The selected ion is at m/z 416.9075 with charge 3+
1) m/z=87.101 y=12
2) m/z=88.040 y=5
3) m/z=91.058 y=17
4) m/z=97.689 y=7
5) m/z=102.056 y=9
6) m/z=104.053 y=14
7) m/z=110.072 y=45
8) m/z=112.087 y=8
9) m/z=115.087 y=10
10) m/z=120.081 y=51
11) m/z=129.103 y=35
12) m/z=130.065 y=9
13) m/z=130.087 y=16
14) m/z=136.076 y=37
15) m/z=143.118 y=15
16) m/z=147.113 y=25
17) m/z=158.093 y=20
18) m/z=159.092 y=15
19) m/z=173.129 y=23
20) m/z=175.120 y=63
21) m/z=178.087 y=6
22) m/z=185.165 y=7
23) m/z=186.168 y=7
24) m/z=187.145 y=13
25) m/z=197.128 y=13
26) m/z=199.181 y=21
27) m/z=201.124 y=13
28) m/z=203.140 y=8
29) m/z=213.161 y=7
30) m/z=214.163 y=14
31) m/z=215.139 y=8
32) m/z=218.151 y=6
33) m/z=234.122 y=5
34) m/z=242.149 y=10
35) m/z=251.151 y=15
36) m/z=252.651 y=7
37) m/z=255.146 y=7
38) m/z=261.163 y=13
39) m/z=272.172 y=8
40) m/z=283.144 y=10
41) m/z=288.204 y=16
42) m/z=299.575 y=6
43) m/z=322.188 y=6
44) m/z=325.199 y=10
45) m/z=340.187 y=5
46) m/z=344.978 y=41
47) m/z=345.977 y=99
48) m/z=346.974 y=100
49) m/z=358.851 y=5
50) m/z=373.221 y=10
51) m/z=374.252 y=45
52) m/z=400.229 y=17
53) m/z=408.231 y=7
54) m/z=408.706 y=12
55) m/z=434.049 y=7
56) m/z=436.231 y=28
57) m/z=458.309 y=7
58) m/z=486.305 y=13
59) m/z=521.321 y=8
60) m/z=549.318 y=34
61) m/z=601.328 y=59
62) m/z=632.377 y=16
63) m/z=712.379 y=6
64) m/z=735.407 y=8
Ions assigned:
* 88.040 = Imm-D
* 110.072 = Imm-H
* 112.087 = Imm-R-NH3
* 158.093 = y1-NH3
* 175.120 = y1
* 251.151 = b2
* 255.146 = y2-NH3
* 272.172 = y2
* 373.221 = y3
* 436.231 = b4
* 486.305 = y4
* 521.321 = a5
* 549.318 = b5
* 601.328 = y5
What it could be:
  LHGQLVDLTPR (tentative, 50%)
  LHGQIVDLTPR (tentative, 50%)
The I/L forms fit the peaks equally well.

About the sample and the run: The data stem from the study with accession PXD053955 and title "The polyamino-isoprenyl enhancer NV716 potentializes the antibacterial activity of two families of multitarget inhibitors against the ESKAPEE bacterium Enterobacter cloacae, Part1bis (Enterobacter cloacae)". Sample from Enterobacter cloacae. The sample was digested using trypsin. Run on Q Exactive Plus. Multiply charged fragments may be listed at their singly charged m/z, since the data were charge-deconvoluted.